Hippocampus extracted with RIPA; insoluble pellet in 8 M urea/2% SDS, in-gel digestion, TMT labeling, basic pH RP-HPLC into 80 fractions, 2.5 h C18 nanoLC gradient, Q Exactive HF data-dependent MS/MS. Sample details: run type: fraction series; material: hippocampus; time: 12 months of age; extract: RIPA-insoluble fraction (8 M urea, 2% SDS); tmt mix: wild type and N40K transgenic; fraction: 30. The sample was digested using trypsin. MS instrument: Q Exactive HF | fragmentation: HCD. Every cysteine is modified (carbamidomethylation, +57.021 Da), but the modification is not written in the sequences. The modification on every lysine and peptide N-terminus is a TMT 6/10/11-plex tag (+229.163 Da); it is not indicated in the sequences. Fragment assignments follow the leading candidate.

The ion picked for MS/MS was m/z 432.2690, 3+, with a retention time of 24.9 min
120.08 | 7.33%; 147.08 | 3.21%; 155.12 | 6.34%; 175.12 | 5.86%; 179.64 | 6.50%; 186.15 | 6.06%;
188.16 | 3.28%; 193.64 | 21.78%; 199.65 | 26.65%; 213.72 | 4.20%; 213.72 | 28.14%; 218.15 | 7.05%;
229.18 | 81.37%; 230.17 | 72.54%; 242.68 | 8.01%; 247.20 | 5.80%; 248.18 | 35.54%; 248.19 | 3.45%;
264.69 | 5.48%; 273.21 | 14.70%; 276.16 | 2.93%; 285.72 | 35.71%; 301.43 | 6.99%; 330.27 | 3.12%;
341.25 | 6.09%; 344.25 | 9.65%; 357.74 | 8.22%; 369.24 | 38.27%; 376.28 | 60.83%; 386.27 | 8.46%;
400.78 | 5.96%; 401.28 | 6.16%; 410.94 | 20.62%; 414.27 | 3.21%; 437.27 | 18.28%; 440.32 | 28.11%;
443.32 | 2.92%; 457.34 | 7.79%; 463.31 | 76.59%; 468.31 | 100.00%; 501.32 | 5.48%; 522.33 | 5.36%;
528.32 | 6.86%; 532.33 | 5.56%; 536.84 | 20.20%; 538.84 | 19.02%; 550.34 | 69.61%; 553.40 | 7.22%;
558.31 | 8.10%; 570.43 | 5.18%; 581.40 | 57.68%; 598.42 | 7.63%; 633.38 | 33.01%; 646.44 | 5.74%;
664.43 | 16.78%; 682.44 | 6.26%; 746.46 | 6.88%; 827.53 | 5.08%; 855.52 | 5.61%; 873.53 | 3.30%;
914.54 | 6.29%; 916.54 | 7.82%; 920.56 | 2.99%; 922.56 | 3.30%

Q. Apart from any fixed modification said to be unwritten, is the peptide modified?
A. Yes. Present: oxidation on M4.

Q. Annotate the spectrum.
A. b1^2 at 193.64; intact tag at 230.17; y1 at 376.28; b1 at 386.27; p-CH4SO^3 at 410.94; a2 at 457.34; y2 at 463.31; b2-NH3 at 468.31; y3-H2O at 532.33; y3 at 550.34; a3 at 570.43; b3-NH3 at 581.40; b3 at 598.42; y4-CH4SO at 633.38; y5-CH4SO at 746.46; b6-CH4SO at 855.52

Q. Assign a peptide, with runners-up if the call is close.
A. RVLM(ox)SSK (secure)